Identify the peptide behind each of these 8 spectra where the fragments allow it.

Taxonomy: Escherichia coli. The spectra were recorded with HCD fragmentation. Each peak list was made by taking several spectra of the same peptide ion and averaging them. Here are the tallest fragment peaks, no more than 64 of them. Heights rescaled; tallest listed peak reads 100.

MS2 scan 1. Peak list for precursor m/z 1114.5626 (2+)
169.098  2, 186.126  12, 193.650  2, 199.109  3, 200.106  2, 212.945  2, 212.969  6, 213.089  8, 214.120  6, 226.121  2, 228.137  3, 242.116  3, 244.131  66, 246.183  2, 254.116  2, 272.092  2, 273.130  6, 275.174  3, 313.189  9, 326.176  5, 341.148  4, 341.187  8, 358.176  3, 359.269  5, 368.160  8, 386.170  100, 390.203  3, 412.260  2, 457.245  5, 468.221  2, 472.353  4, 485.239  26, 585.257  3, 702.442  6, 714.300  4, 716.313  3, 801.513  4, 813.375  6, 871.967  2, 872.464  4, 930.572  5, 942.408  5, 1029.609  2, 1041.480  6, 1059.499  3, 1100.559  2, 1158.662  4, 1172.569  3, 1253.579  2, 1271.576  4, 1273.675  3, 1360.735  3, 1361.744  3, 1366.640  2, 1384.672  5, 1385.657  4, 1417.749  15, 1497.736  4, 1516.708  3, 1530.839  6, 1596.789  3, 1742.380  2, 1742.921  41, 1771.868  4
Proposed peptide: (cm)-DVNVPDIGSDEVEVTEILVK (0.99)
Theoretical neutral mass: 2227.1107 Da
From protein: Dihydrolipoyllysine-residue acetyltransferase component of pyruvate dehydrogenase complex (aceF, P06959)
Ion assignments: 246.183: y2+; 313.189: internal VNV; 326.176: internal PDI; 359.269: y3+; 468.221: b4-H2O+; 472.353: y4+; 585.257: internal PDIGSD; 702.442: y6+; 801.513: y7+; 871.967: y16++; 872.464: y16++ 13C; 930.572: y8+; 1029.609: y9+; 1158.662: y10+; 1273.675: y11+; 1360.735: y12+; 1361.744: y12+ 13C; 1417.749: y13+; 1530.839: y14+; 1742.921: y16+

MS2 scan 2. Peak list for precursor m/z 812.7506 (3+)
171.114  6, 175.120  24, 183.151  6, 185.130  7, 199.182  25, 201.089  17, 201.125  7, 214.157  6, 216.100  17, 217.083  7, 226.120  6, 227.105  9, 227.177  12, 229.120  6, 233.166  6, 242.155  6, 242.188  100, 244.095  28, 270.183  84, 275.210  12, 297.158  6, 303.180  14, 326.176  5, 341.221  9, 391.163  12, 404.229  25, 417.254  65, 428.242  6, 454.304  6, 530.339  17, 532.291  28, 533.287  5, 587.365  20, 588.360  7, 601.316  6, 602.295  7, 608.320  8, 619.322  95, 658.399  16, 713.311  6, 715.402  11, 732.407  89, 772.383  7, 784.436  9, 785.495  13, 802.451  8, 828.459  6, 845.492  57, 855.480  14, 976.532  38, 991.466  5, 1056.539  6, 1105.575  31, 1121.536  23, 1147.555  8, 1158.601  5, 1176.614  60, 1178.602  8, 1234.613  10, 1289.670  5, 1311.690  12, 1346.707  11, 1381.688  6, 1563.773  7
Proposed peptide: (cam)-IVFLGAGSAGC(cam)GIAEMIISQTQR (0.99)
Theoretical neutral mass: 2435.2301 Da
From protein: NAD-dependent malic enzyme (maeA, P26616)
Ion assignments: 171.114: b1+; 175.120: y1+; 185.130: internal IA; 199.182: internal II-CO; 201.089: internal AE; 201.125: internal IS; 216.100: internal SQ; 227.177: internal II; 242.155: internal LGA; 242.188: a2+; 270.183: b2+; 303.180: y2+; 404.229: y3+; 417.254: b3+; 530.339: b4+; 532.291: y4+; 533.287: y4+ 13C; 587.365: b5+; 588.360: b5+ 13C; 601.316: y5-H2O+; 602.295: y5-NH3+; 619.322: y5+; 658.399: b6+; 732.407: y6+; 784.436: b8-H2O+; 802.451: b8+; 828.459: y7-NH3+; 845.492: y7+; 855.480: b9-H2O+; 976.532: y8+; 1105.575: y9+; 1158.601: y10-H2O+; 1176.614: y10+; 1563.773: y14+

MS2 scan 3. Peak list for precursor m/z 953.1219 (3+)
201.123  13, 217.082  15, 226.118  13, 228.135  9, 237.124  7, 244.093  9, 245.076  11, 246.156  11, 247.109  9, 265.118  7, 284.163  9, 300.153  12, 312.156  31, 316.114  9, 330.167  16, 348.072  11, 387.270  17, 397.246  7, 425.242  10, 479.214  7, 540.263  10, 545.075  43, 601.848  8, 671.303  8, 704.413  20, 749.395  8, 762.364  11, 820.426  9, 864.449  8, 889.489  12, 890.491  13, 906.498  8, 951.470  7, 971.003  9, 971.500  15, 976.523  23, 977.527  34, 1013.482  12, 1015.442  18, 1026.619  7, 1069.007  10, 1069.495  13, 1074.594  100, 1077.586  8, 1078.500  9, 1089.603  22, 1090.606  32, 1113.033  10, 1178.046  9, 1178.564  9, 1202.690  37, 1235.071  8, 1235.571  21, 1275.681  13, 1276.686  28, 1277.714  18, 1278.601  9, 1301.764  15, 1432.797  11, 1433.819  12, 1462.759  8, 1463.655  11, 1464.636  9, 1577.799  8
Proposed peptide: ESLLDEAQGADC(ph)LMVKPAGAYLDIVR (0.90)
Theoretical neutral mass: 2856.3439 Da
From protein: Delta-aminolevulinic acid dehydratase (hemB, P0ACB2)
Ion assignments: 217.082: b2+; 226.118: internal PAG; 244.093: internal GAD; 312.156: b3-H2O+; 316.114: internal DEA; 330.167: b3+; 387.270: y3+; 425.242: y7++; 540.263: b5-H2O+; 601.848: y11++; 889.489: y8-NH3+; 890.491: y8-NH3+ 13C; 906.498: y8+; 977.527: y9+; 1074.594: y10+; 1202.690: y11+; 1301.764: y12+; 1432.797: y13+; 1433.819: y13+ 13C

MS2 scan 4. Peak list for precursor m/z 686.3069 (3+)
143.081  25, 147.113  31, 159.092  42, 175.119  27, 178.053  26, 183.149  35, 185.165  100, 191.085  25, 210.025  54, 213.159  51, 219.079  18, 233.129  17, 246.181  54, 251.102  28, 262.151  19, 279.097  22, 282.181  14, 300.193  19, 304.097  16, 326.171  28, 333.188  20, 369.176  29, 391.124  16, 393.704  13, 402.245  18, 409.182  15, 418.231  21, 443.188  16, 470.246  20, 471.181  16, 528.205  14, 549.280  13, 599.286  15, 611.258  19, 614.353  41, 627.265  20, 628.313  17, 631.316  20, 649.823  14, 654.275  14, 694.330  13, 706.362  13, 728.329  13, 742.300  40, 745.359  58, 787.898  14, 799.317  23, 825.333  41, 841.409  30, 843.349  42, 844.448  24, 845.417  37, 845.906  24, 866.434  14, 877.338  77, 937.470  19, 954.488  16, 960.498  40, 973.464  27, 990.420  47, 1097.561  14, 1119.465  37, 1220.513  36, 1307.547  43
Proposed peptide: VLSMGDFSTE(diox)LC(cam)GGTHASR (0.99)
Theoretical neutral mass: 2055.8990 Da
From protein: Alanine--tRNA ligase (alaS, P00957)
Ion assignments: 175.119: y1+; 185.165: a2+; 213.159: b2+; 262.151: y2+; 282.181: b3-H2O+; 300.193: b3+; 304.097: internal MGD; 333.188: y3+; 391.124: internal SMGD; 470.246: y4+; 628.313: y6+; 654.275: y12++; 1119.465: y10+; 1220.513: y11+; 1307.547: y12+

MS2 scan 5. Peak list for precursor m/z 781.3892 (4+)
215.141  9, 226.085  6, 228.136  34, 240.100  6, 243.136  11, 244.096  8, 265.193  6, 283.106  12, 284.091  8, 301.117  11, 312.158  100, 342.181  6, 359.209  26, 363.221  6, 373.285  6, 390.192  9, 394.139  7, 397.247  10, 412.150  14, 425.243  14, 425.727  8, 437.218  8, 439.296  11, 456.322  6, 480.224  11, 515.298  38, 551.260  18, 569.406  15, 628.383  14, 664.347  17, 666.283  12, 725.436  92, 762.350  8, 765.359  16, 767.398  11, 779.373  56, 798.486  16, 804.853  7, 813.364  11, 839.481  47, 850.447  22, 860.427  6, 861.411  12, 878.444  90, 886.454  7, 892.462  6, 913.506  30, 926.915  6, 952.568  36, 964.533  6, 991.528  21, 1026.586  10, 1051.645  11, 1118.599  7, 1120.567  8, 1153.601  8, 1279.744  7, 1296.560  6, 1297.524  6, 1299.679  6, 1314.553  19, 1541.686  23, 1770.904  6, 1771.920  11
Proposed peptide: INPIEDM(ox)PYDENGT(ac)PVDIVLNPLGVPSR (0.80); alternatively INPIEDMP(ox)YDENGT(ac)PVDIVLNPLGVPSR (0.05); alternatively anything else (0.15)
Too few site-determining ions to place the modification firmly.
From protein: DNA-directed RNA polymerase subunit beta (rpoB, P0A8V2)
Ion assignments for the first candidate: 228.136: b2+; 283.106: internal ENG-H2O; 301.117: internal ENG; 312.158: internal PVD; 342.181: y3-NH3+; 359.209: y3+; 363.221: y7++; 425.243: internal PVDI; 515.298: y5+; 628.383: y6+; 725.436: y7+; 839.481: y8+; 952.568: y9+; 1051.645: y10+; 1279.744: y12+

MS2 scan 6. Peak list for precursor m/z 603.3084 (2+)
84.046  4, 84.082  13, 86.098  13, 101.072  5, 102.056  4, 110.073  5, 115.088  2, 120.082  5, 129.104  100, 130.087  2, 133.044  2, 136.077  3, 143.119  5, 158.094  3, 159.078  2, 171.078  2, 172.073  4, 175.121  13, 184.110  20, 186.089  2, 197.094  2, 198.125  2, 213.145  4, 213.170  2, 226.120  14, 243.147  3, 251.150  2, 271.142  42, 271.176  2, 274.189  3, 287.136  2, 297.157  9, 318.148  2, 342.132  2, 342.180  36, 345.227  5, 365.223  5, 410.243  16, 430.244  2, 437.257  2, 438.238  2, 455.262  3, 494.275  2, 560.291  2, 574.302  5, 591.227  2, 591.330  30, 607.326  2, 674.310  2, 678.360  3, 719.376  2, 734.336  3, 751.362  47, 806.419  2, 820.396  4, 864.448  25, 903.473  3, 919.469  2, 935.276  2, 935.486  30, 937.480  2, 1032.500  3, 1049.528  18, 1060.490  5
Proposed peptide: (cam)-VNAIC(cam)PGYVR (0.99)
Theoretical neutral mass: 1204.6023 Da
From protein: Oxidoreductase UcpA (ucpA, P37440)
Ion assignments: 86.098: immonium L/I; 129.104: a1+; 133.044: immonium C(cam); 136.077: immonium Y; 158.094: y1-NH3+; 175.121: y1+; 186.089: internal NA; 243.147: a2+; 271.142: b2+; 274.189: y2+; 318.148: internal PGY; 342.180: b3+; 437.257: y3+; 438.238: b4-NH3+; 455.262: b4+; 494.275: y4+; 574.302: y5-NH3+; 591.330: y5+; 734.336: y6-NH3+; 751.362: y6+; 864.448: y7+; 935.486: y8+; 1032.500: y9-NH3+; 1049.528: y9+

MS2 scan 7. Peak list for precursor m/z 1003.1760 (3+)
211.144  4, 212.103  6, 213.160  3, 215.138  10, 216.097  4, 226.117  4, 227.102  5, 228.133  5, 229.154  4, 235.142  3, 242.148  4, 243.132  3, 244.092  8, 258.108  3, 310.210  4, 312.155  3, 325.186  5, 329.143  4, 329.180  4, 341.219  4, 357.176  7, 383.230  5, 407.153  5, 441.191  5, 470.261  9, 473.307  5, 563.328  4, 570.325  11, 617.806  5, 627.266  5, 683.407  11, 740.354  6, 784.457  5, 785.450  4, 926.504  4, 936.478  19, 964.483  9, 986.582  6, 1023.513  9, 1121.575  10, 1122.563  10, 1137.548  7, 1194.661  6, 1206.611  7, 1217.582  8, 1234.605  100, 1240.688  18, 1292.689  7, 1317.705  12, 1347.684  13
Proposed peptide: KQEAILTWGNYQDLLPNSPVLWCYR (0.90)
Theoretical neutral mass: 3006.5062 Da
From protein: Trehalose-6-phosphate hydrolase (treC, P28904)
Ion assignments: 211.144: internal LP; 212.103: internal PN; 213.160: internal VL; 215.138: internal LT; 216.097: internal QD-CO; 244.092: internal QD; 258.108: internal QE; 310.210: internal PVL; 325.186: internal LPN; 329.143: internal QEA; 357.176: internal QDL; 407.153: internal YQD; 441.191: y3+; 470.261: internal QDLL; 570.325: b5+; 617.806: y10++; 627.266: y4+; 683.407: b6+; 740.354: y5+; 784.457: b7+; 785.450: b7+ 13C; 936.478: y7+; 1023.513: y8+; 1137.548: y9+; 1217.582: y10-NH3+; 1234.605: y10+; 1347.684: y11+

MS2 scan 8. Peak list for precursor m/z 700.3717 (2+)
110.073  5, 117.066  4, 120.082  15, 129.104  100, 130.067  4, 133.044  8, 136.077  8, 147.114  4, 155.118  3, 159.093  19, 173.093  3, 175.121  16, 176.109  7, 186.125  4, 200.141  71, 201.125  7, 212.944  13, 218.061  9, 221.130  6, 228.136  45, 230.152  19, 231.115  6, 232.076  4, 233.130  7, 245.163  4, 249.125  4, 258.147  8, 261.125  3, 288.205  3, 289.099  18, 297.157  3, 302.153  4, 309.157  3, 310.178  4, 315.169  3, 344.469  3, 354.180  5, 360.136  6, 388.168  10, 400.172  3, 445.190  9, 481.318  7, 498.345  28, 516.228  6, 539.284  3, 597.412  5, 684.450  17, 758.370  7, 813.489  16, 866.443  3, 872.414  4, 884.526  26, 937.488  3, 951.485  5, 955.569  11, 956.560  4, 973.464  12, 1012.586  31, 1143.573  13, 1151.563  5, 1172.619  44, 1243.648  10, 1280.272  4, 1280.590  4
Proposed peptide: (cam)-VAC(cam)GAAESVPLIR (0.99)
Theoretical neutral mass: 1398.7289 Da
From protein: 23S rRNA (guanosine-2'-O-)-methyltransferase RlmB (rlmB, P63177)
Ion assignments: 129.104: a1+; 133.044: immonium C(cam); 175.121: y1+; 200.141: a2+; 218.061: internal C(cam)G; 228.136: b2+; 232.076: internal AC(cam); 288.205: y2+; 289.099: internal AC(cam)G; 360.136: internal AC(cam)GA; 388.168: b3+; 445.190: b4+; 481.318: y4-NH3+; 498.345: y4+; 516.228: b5+; 597.412: y5+; 684.450: y6+; 813.489: y7+; 884.526: y8+; 955.569: y9+; 956.560: y9+ 13C; 1012.586: y10+; 1172.619: y11+; 1243.648: y12+